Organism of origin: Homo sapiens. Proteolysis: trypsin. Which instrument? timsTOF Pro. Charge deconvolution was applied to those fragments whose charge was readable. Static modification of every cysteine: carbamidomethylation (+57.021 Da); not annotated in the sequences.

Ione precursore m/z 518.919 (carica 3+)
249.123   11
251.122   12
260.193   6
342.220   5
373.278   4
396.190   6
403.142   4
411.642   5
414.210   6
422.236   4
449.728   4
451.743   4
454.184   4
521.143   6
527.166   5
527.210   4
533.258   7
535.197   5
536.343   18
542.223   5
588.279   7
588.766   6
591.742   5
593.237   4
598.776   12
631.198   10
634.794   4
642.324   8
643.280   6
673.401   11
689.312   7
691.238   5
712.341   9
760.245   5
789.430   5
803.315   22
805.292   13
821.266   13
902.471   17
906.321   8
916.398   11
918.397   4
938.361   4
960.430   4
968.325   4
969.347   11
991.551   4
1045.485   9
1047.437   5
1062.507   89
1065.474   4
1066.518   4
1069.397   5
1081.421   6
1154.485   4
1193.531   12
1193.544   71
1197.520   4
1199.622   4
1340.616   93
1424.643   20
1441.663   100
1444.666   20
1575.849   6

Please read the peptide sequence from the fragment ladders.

The uncharged mass of the precursor at m/z 518.919 (3+) is 1553.735 Da.

The y series goes from the C-terminus, and its starting value is water plus a proton (19.018):
y2 260.193: +241.175 = a gap that may be K + L/I (this step gives no order)
y3 373.278: +113.085 = L/I
y4 536.343: +163.065 = Y
y5 673.401: +137.058 = H
y7 902.471: +229.070 = a gap that may be D + N (this step gives no order)
y8 1062.507: +160.036 = C(+57.02)
y9 1193.544: +131.037 = M
y10 1340.616: +147.072 = F
y11 1441.663: +101.047 = T
What is left from the last y ion to MH+: 113.08 = L/I

Sequence with mass gaps: LTFMC[gap 229.070]HYL[gap 241.175]. Each L may be isoleucine.

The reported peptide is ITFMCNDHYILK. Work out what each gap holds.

The gap of 229.070 is ND, calculated 229.070.
The gap of 241.175 is LK, calculated 241.179.
The peptide's calculated mass is 1553.737 Da.

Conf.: very strong
Peaks accounted for: {"internal TF": 249.123, "y2": 260.193, "y3": 373.278, "y7^2": 451.743, "internal CNDH": 527.166, "y4": 536.343, "y9-18^2": 588.279, "y9-17^2": 588.766, "b9^2": 591.742, "y5": 673.401, "y11-18^2": 712.341, "y7": 902.471, "y8-17": 1045.485, "y8": 1062.507, "y9": 1193.544, "y10": 1340.616, "y11-17": 1424.643, "y11": 1441.663}